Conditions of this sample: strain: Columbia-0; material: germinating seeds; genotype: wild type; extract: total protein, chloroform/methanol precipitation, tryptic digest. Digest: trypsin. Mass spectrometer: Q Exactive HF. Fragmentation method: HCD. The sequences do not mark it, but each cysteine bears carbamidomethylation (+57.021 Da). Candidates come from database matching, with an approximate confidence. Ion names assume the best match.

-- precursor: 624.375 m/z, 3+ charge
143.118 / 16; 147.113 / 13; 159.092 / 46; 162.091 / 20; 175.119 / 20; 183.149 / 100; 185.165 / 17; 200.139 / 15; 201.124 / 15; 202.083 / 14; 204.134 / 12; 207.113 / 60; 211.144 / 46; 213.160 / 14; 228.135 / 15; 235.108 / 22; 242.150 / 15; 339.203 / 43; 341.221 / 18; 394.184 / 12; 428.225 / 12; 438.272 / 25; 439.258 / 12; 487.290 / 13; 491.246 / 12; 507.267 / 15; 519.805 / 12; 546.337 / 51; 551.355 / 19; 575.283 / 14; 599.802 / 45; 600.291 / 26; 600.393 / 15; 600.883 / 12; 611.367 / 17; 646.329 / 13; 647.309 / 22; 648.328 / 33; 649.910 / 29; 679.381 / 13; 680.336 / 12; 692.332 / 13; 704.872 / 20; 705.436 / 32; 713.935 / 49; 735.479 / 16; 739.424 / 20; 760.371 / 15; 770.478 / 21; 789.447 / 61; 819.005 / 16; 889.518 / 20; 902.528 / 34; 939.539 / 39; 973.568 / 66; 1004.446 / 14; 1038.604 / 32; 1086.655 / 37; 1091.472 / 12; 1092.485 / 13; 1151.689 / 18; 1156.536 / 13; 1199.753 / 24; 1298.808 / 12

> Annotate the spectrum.
  147.113 y1 +K
  204.134 y2 +G
  491.246 y5 +DAT
  789.447 y8 +GLK
  902.528 y9 +L
  973.568 y10 +A
  487.290 y10 2+
  1086.655 y11 +I
  1298.808 y13 +VL
  649.910 y13 2+
  713.935 y14 2+ +Q
  770.478 y15 2+ +I
  819.005 y16 2+ +P
  546.337 y16 3+
  235.108 b2 +FS
  207.113 a2
  242.150 int. ALG
  339.203 int. PIQ
  341.221 int. IQV
  438.272 int. PIQV
  551.355 int. PIQVL

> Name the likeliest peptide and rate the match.
  FSPIQVLIALGLKDATGK (prob. 99%)